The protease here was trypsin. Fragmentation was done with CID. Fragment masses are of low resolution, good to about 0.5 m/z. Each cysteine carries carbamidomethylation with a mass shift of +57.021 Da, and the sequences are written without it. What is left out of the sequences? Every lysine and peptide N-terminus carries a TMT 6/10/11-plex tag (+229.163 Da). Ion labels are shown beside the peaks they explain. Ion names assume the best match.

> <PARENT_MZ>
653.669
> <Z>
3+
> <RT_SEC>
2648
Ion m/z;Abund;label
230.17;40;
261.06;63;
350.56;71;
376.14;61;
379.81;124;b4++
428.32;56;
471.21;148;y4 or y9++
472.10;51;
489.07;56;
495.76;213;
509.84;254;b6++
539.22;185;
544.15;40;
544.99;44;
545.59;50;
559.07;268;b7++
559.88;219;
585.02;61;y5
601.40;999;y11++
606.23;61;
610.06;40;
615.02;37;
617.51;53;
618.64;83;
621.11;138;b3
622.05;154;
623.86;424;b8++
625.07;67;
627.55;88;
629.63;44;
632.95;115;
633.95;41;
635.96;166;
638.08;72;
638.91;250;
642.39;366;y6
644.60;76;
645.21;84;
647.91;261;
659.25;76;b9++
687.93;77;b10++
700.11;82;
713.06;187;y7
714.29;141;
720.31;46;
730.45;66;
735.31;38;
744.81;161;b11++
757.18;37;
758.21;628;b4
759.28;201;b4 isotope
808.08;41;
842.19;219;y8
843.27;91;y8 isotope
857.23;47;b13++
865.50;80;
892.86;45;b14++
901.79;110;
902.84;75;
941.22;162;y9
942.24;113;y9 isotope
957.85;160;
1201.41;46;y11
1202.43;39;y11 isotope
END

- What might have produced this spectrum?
  DYLHPYVEAGNPQAR (firm, 99%)

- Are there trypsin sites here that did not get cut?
  The peptide contains none.